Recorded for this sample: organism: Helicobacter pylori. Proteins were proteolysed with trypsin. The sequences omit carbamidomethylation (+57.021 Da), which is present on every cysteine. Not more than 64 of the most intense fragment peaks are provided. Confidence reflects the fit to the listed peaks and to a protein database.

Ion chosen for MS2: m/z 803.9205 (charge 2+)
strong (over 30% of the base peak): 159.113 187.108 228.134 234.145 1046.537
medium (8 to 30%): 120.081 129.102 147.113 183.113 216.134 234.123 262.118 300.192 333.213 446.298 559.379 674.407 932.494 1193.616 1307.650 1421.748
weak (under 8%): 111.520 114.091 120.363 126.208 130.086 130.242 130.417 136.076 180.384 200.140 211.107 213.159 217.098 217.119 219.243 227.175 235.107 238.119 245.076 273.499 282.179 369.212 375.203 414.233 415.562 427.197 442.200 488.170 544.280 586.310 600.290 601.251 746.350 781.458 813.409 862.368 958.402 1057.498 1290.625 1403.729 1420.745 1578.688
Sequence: SVLNFNEEDLLVSK (99%)
Chemical formula: C71H115N17O25
Precursor mass error: +0.9 ppm
Share of listed intensity explained: 85%
Protein match: Cysteine--tRNA ligase (cysS, P41259)
Taxon: Helicobacter pylori
Precursor neutral mass: 1605.826 Da
Marked peaks: 120.08 immonium F, 129.10 y1-18, 130.09 y1-17, 147.11 y1, 159.11 a2, 187.11 b2, 200.14 int. LN-28, 213.16 int. VL, 216.13 y2-18, 217.12 y2-17, 227.18 int. LL, 228.13 int. LN, 234.12 int. NF-28, 234.15 y2, 245.08 int. ED, 262.12 int. NF, 282.18 b3-18, 300.19 b3, 333.21 y3, 375.20 int. LNF, 414.23 b4, 446.30 y4, 488.17 int. NEED, 544.28 b5-17, 559.38 y5, 674.41 y6, 932.49 y8, 1046.54 y9, 1193.62 y10, 1290.63 y11-17, 1307.65 y11, 1420.75 y12, 1421.75 y12 isotope